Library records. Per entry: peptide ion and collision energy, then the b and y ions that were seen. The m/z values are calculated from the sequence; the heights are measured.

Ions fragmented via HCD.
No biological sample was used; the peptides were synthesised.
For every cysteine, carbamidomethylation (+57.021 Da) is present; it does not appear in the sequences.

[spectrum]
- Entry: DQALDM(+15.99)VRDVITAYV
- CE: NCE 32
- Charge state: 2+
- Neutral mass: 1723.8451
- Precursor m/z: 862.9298
| mass/charge | Int. % | ion |
| :-: | :-: | :-: |
| 281.150 | 100.0 | y2 |
| 244.093 | 79.0 | b2 |
| 315.130 | 67.9 | b3 |
| 1159.541 | 55.6 | b10 |
| 580.274 | 37.0 | b10 2+ |
| 1444.710 | 34.6 | b13 |
| 530.740 | 33.3 | b9 2+ |
| 1272.625 | 29.6 | b11 |
| 1060.473 | 24.7 | b9 |
| 687.340 | 17.3 | b12 2+ |
| 428.214 | 13.6 | b4 |
| 1373.673 | 11.1 | b12 |
| 945.446 | 8.6 | b8 |
| 722.859 | 7.4 | b13 2+ |
| 936.515 | 7.4 | y8 |
| 1297.646 | 7.4 | y11 |
| 352.187 | 6.2 | y3 |
| 636.816 | 6.2 | b11 2+ |
| 1035.583 | 6.2 | y9 |
| 1410.730 | 6.2 | y12 |
| 789.345 | 4.9 | b7 |

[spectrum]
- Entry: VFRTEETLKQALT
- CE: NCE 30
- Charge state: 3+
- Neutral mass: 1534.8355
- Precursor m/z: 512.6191
| mass/charge | Int. % | ion |
| :-: | :-: | :-: |
| 120.066 | 100.0 | y1 |
| 652.354 | 88.0 | b11 2+ |
| 976.510 | 59.0 | b8 |
| 616.835 | 26.0 | b10 2+ |
| 762.378 | 21.0 | b6 |
| 863.426 | 21.0 | b7 |
| 708.896 | 16.0 | b12 2+ |
| 633.336 | 13.0 | b5 |
| 560.340 | 12.0 | y5 |
| 645.357 | 10.0 | y11 2+ |
| 1104.605 | 10.0 | b9 |
| 718.891 | 8.0 | y12 2+ |
| 233.150 | 7.0 | y2 |
| 403.245 | 6.0 | b3 |
| 552.806 | 5.0 | b9 2+ |
| 381.693 | 4.0 | b6 2+ |
| 247.144 | 3.0 | b2 |
| 317.171 | 3.0 | b5 2+ |
| 504.293 | 3.0 | b4 |
| 567.306 | 3.0 | y10 2+ |
| 432.217 | 2.0 | b7 2+ |

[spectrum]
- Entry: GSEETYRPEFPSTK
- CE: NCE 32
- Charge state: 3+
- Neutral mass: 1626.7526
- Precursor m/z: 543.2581
| mass/charge | Int. % | ion |
| :-: | :-: | :-: |
| 677.836 | 100.0 | y11 2+ |
| 613.314 | 83.0 | y10 2+ |
| 742.357 | 56.0 | y12 2+ |
| 562.790 | 37.0 | y9 2+ |
| 432.245 | 33.0 | y4 |
| 145.061 | 22.0 | b2 |
| 248.160 | 20.0 | y2 |
| 805.409 | 18.0 | y7 |
| 147.113 | 16.0 | y1 |
| 481.259 | 15.0 | y8 2+ |
| 579.314 | 12.0 | y5 |
| 403.208 | 6.0 | y7 2+ |
| 335.193 | 5.0 | y3 |
| 216.626 | 4.0 | y4 2+ |
| 274.103 | 3.0 | b3 |
| 1124.573 | 1.0 | y9 |

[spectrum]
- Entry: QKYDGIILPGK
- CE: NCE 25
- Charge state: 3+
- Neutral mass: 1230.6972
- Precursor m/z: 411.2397
| mass/charge | Int. % | ion |
| :-: | :-: | :-: |
| 301.187 | 100.0 | y3 |
| 414.271 | 33.0 | y4 |
| 527.355 | 22.0 | y5 |
| 204.134 | 10.0 | y2 |
| 705.357 | 9.0 | b6 |
| 592.273 | 7.0 | b5 |
| 147.113 | 5.0 | y1 |
| 264.181 | 4.0 | y5 2+ |
| 818.441 | 4.0 | b7 |
| 207.639 | 3.0 | y4 2+ |
| 151.097 | 2.0 | y3 2+ |

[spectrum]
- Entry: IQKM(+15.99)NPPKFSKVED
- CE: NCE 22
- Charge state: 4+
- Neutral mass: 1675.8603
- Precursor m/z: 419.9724
| mass/charge | Int. % | ion |
| :-: | :-: | :-: |
| 521.933 | 100.0 | y13 3+ |
| 479.247 | 57.1 | y12 3+ |
| 523.779 | 32.2 | y9 2+ |
| 134.045 | 17.9 | y1 |
| 362.679 | 14.3 | y6 2+ |
| 349.522 | 10.7 | y9 3+ |
| 475.253 | 10.7 | y8 2+ |
| 515.282 | 10.7 | b13 3+ |
| 577.283 | 10.7 | y5 |
| 242.150 | 7.1 | b2 |
| 477.266 | 7.1 | b8 2+ |
| 724.351 | 7.1 | y6 |
| 316.165 | 3.6 | b5 2+ |
| 490.251 | 3.6 | y4 |
| 580.801 | 3.6 | y10 2+ |

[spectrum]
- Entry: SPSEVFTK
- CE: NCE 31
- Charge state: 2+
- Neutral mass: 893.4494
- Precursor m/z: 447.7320
| mass/charge | Int. % | ion |
| :-: | :-: | :-: |
| 710.372 | 100.0 | y6 |
| 404.216 | 74.0 | y7 2+ |
| 185.092 | 40.0 | b2 |
| 395.229 | 32.0 | y3 |
| 248.160 | 30.0 | y2 |
| 147.113 | 22.0 | y1 |
| 494.297 | 19.0 | y4 |
| 623.340 | 13.0 | y5 |
| 807.425 | 10.0 | y7 |
| 401.167 | 6.0 | b4 |

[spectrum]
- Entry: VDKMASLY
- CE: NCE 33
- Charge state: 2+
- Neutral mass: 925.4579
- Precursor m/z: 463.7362
| mass/charge | Int. % | ion |
| :-: | :-: | :-: |
| 182.081 | 100.0 | y1 |
| 632.307 | 18.0 | b6 |
| 827.397 | 13.0 | y7 |
| 712.370 | 10.0 | y6 |
| 295.165 | 8.0 | y2 |
| 215.103 | 7.0 | b2 |
| 745.391 | 7.0 | b7 |
| 545.275 | 6.0 | b5 |
| 474.238 | 5.0 | b4 |
| 343.198 | 4.0 | b3 |
| 584.275 | 1.0 | y5 |

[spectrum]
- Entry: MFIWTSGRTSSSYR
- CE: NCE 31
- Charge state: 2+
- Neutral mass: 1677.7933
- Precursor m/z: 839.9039
| mass/charge | Int. % | ion |
| :-: | :-: | :-: |
| 279.116 | 100.0 | b2 |
| 175.119 | 58.0 | y1 |
| 392.200 | 39.0 | b3 |
| 1504.689 | 19.0 | b13 |
| 644.307 | 17.0 | y11 2+ |
| 700.326 | 17.0 | y6 |
| 700.849 | 16.0 | y12 2+ |
| 578.280 | 10.0 | b4 |
| 425.214 | 7.0 | y3 |
| 500.744 | 7.0 | y9 2+ |
| 599.278 | 6.0 | y5 |
| 979.482 | 6.0 | b8 |
| 1341.626 | 6.0 | b12 |
| 338.182 | 5.0 | y2 |
| 774.384 | 5.0 | y13 2+ |
| 457.228 | 4.0 | y8 2+ |
| 512.246 | 4.0 | y4 |
| 551.268 | 4.0 | y10 2+ |
| 679.327 | 4.0 | b5 |
| 1101.528 | 4.0 | y10 |
| 1287.608 | 4.0 | y11 |
| 1000.481 | 3.0 | y9 |
| 1080.530 | 3.0 | b9 |
| 1254.594 | 3.0 | b11 |

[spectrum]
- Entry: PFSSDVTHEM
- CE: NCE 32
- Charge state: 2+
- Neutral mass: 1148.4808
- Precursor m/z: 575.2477
| mass/charge | Int. % | ion |
| :-: | :-: | :-: |
| 905.367 | 100.0 | y8 |
| 416.160 | 70.0 | y3 |
| 1052.435 | 53.0 | y9 |
| 245.128 | 51.0 | b2 |
| 517.208 | 40.0 | y4 |
| 436.201 | 22.0 | b8 2+ |
| 818.335 | 20.0 | y7 |
| 150.058 | 19.0 | y1 |
| 616.276 | 15.0 | y5 |
| 500.722 | 13.0 | b9 2+ |
| 332.160 | 12.0 | b3 |
| 734.336 | 12.0 | b7 |
| 534.219 | 10.0 | b5 |
| 731.303 | 10.0 | y6 |
| 633.288 | 9.0 | b6 |

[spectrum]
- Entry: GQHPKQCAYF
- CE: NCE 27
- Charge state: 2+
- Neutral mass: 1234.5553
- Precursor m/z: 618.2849
| mass/charge | Int. % | ion |
| :-: | :-: | :-: |
| 535.745 | 100.0 | b9 2+ |
| 913.424 | 88.0 | y7 |
| 323.146 | 66.0 | b3 |
| 525.745 | 55.0 | y8 2+ |
| 454.214 | 49.0 | b8 2+ |
| 907.420 | 47.0 | b8 |
| 329.150 | 41.0 | y2 |
| 166.086 | 20.0 | y1 |
| 1070.484 | 15.0 | b9 |
| 1050.483 | 14.0 | y8 |
| 186.087 | 13.0 | b2 |
| 836.383 | 11.0 | b7 |
| 816.371 | 9.0 | y6 |
| 418.695 | 7.0 | b7 2+ |
| 400.187 | 5.0 | y3 |

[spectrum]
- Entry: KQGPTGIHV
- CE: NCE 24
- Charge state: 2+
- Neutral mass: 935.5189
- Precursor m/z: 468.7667
| mass/charge | Int. % | ion |
| :-: | :-: | :-: |
| 410.227 | 100.0 | b8 2+ |
| 680.373 | 56.0 | y7 |
| 255.145 | 33.0 | y2 |
| 682.388 | 33.0 | b7 |
| 808.431 | 24.0 | y8 |
| 404.719 | 12.0 | y8 2+ |
| 257.161 | 8.0 | b2 |
| 623.351 | 8.0 | y6 |
| 425.251 | 6.0 | y4 |
| 314.182 | 2.0 | b3 |
| 368.229 | 2.0 | y3 |
| 526.298 | 2.0 | y5 |
| 569.304 | 2.0 | b6 |
| 512.283 | 1.0 | b5 |

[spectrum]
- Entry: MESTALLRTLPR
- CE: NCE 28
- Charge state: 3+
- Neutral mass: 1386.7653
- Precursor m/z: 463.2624
| mass/charge | Int. % | ion |
| :-: | :-: | :-: |
| 564.348 | 100.0 | y10 2+ |
| 628.870 | 62.0 | y11 2+ |
| 261.090 | 9.0 | b2 |
| 520.832 | 8.0 | y9 2+ |
| 470.309 | 4.0 | y8 2+ |
| 434.790 | 1.0 | y7 2+ |